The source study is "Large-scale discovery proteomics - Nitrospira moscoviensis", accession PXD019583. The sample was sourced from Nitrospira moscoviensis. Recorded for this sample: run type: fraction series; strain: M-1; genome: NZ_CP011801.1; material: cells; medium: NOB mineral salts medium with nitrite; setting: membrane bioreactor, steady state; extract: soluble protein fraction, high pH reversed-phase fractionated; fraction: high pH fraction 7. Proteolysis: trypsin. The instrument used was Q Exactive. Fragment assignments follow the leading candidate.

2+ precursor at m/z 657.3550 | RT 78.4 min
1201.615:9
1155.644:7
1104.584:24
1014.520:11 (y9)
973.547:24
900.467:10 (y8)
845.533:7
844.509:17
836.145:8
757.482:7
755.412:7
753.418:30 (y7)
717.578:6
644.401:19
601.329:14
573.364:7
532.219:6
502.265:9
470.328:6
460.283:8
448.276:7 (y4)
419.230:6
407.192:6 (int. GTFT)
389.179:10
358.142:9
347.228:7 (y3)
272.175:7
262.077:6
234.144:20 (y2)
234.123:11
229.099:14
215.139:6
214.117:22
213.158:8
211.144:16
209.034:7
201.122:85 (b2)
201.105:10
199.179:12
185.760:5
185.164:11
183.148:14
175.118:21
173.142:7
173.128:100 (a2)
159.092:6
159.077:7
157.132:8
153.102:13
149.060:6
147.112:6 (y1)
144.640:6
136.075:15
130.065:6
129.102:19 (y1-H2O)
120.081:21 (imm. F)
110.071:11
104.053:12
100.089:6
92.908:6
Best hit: SLVNFGTFTISK, high, 99%
Mods: none | Calculated mass: 1312.7027 Da | Error: -5.5 ppm | Intensity explained: 40% | Cleavages seen: 8 of 11 | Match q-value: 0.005 | From protein: HU, DNA-binding transcriptional regulator, beta subunit (hupB, A0A0K2G735) | Position in protein: 43-54 | Order not shown by the fragments: S1-L2, G6-F8